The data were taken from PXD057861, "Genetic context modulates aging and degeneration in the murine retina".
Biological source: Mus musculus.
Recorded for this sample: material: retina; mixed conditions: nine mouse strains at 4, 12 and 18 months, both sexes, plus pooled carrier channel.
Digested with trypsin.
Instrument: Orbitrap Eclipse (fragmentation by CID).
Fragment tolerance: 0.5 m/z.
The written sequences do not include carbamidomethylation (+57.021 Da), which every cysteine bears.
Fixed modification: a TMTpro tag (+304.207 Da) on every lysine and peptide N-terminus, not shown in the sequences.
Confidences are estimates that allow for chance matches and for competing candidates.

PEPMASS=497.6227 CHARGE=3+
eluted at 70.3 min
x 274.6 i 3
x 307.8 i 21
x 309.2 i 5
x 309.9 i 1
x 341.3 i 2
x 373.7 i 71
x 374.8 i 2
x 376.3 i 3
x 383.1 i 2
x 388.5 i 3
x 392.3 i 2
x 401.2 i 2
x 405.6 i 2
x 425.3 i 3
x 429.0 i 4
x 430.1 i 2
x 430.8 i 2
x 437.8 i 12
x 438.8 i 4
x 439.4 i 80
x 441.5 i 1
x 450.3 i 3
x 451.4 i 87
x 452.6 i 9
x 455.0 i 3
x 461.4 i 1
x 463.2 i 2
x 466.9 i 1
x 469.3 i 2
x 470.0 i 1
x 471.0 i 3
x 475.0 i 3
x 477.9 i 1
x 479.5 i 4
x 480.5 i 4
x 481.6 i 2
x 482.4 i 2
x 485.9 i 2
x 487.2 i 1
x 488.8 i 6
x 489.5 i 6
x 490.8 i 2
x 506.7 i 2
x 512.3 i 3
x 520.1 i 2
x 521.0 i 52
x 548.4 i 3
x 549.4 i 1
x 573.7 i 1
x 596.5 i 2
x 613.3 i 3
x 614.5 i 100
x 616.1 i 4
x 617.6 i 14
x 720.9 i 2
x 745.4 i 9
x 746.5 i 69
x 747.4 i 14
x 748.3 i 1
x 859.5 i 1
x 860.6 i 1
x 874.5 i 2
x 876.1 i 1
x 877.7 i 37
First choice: ALQEMYK
ID confidence: near certain
Next best: none in contention
Formula: C55[13C]14H113N11[15N]4O18S
Mass error: +0.2 ppm
Explained intensity: 83%
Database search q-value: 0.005
Taxon: Mus musculus
Residues whose order the peaks leave open: none
Fragment annotation:
307.8,y2²⁺
373.7,b4²⁺
376.3,b1
437.8,y4²⁺
439.4,b5²⁺
451.4,y1
489.5,b2
521.0,b6²⁺
596.5,y2-H2O
614.5,y2
617.6,b3
745.4,y3
746.5,b4
747.4,b4+i
874.5,y4
877.7,b5